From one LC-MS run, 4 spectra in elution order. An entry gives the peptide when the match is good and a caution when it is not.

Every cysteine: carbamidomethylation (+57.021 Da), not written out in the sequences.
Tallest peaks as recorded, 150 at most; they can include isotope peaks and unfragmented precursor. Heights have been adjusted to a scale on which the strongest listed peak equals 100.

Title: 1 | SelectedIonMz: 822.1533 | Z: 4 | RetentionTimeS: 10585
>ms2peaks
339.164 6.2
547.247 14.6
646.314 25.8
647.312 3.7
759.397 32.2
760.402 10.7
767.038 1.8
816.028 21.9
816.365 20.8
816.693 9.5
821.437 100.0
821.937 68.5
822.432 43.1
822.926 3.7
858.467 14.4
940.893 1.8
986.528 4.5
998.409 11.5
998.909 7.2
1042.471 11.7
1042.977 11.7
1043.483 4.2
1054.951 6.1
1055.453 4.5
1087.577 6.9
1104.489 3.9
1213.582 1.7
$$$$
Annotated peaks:
y4 547.247
y5 +V 646.314
y6 +L 759.397
y7 +V 858.467
y8 +Q 986.528
y9 +T 1087.577
b19++ 1042.471
b22++ +LTQ 1213.582
y5 13C 647.312
y6 13C 760.402
b19++ 13C 1042.977
b19++ 13C2 1043.483
Putative peptide: KVEISESGDSSFIKGDQM[Oxidation]ELTQVLVENER at M+2, probability 0.85; alternatively KVEISESGDSSFIKGDQ[Deamidated]M[Oxidation]ELTQVLVENER at M+1, probability 0.05
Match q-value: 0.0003
Species: Pseudomonas putida
Precursor neutral mass: 3284.584 Da (M+2 peak)
Order taken from the database: K1-E19, E26-R29

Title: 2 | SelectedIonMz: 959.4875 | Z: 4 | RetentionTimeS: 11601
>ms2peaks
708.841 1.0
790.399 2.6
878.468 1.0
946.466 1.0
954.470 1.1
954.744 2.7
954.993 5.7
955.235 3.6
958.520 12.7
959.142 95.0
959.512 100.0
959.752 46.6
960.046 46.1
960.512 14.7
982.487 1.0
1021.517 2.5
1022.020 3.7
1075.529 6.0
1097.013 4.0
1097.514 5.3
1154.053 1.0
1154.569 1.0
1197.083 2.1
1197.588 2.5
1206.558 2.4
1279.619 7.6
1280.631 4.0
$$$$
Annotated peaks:
y8 790.399
y11 +ADV 1075.529
y13 +GF 1279.619
y14++ +H 708.841
y21++ 1097.013
y23++ +SI 1197.083
b17++ 878.468
b20++ +GND 1021.517
b19-H2O++ 954.993
parent-H2O++++ 954.470
b20++ 13C 1022.020
y21++ 13C 1097.514
y23++ 13C 1197.588
y13 13C 1280.631
Putative peptide: AATEALKRFPAVNASIDGNDIVYHGFADVGVAVSSDR at M+2, probability 0.60
Precursor neutral mass: 3833.921 Da (M+2 peak)

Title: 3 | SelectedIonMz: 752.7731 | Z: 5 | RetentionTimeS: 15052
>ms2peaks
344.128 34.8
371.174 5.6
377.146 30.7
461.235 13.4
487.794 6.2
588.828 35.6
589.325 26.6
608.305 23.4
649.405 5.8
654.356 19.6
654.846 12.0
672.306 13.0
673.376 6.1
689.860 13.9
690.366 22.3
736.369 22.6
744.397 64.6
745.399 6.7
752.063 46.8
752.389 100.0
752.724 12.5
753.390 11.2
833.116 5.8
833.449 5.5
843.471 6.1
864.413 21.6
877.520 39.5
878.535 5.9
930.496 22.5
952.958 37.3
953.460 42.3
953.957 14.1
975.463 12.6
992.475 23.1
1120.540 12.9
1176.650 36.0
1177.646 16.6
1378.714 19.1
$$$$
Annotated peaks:
y4 461.235
y5 +F 608.305
y6 +Q 736.369
y7 +Q 864.413
y8 +Q 992.475
y9 +Q 1120.540
y16++ 952.958
b6 649.405
b8 +VE 877.520
b9++ +P 487.794
b11 +MA 1176.650
b11++ 588.828
b12++ +M 654.356
b13 +A 1378.714
b13++ 689.860
y8-NH3 975.463
PMD internal 344.128
FGGD internal 377.146
PMDLSQ internal 672.306
b11++ 13C 589.325
b13++ 13C 690.366
y16++ 13C 953.460
y16++ 13C2 953.957
b11 13C 1177.646
Putative peptide: VSLVHIVEPMAMAFGGDVPMDLSQLQQQQFDQAK at M+2, probability 0.90
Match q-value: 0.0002
Species: Pseudomonas putida
Precursor neutral mass: 3758.829 Da (M+2 peak)
Order taken from the database: V1-I6, V7-E8, M10-A11, F14-V18, P19-L25, D31-K34

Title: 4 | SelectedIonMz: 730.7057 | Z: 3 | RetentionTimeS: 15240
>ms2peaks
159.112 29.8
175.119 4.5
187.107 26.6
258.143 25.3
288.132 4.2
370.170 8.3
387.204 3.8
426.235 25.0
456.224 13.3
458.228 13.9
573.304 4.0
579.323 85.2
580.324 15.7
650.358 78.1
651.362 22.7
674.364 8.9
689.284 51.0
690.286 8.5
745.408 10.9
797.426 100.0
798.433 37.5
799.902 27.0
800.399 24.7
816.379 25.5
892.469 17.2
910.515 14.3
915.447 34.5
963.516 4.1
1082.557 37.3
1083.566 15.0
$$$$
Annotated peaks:
y1 +R 175.119
y5 579.323
y6 +A 650.358
y7 +F 797.426
y8 +I 910.515
y10 +GD 1082.557
y15++ 799.902
b2 +SV 187.107
b3 +A 258.143
b4-H2O 387.204
b6-H2O 573.304
a2 159.112
PTGN internal 370.170
y5 13C 580.324
y6 13C 651.362
y7 13C 798.433
y15++ 13C 800.399
y10 13C 1083.566
Putative peptide: SVAFSVPTGNFGDIFAGYLAR at M+1, probability 0.90
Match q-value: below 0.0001
Species: Pseudomonas putida
Precursor neutral mass: 2189.095 Da (M+1 peak)
Order taken from the database: S1-V2, F4-V6, P7-F11, G12-D13, G17-A20

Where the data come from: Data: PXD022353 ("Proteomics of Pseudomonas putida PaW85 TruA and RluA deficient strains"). The sample is from Pseudomonas putida KT2440. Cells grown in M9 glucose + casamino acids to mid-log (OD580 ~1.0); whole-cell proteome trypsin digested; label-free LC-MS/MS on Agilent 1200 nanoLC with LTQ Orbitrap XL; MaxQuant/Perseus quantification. The proteins were cleaved with trypsin. The experiment used LTQ Orbitrap XL as its mass spectrometer.